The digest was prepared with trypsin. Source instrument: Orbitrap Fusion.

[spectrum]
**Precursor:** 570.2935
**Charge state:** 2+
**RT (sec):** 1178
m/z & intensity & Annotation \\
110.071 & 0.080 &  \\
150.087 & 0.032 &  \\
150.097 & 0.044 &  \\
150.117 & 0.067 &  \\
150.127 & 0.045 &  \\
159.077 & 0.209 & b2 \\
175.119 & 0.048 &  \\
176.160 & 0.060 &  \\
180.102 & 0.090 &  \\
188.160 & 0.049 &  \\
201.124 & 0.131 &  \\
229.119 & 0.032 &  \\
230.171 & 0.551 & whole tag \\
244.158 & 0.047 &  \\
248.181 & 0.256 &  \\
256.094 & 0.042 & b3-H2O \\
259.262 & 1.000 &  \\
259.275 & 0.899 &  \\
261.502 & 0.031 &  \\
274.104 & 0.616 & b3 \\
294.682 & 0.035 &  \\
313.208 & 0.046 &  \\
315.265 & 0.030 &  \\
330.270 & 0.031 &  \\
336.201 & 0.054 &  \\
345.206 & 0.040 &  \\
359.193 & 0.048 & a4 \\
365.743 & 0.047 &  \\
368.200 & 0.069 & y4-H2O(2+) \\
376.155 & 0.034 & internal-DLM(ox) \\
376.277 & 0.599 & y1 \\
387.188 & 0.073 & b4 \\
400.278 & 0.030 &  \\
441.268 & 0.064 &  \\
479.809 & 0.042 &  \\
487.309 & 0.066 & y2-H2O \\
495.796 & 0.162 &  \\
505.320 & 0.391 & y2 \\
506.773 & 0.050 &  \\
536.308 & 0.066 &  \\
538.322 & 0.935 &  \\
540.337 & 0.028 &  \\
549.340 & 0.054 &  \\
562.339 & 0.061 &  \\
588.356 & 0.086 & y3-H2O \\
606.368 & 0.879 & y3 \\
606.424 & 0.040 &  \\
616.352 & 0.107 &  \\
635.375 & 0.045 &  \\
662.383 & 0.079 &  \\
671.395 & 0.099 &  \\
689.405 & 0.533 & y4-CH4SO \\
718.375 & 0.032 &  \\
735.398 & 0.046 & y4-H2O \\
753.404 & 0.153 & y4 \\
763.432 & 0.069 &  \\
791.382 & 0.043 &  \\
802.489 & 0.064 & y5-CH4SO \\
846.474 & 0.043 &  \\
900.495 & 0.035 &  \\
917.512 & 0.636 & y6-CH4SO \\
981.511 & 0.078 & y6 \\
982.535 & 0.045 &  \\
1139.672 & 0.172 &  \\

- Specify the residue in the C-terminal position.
  That is lysine (K).

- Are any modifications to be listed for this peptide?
  Yes - oxidation on M5 and a TMT 6/10/11-plex tag on K8.

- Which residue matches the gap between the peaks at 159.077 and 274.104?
  That is a gap of 115.027, so it matches aspartate (D) (residue mass 115.027).

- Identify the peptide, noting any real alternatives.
  SADLM(ox)TEK(tmt) 0.99

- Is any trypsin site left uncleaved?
  Count: 0.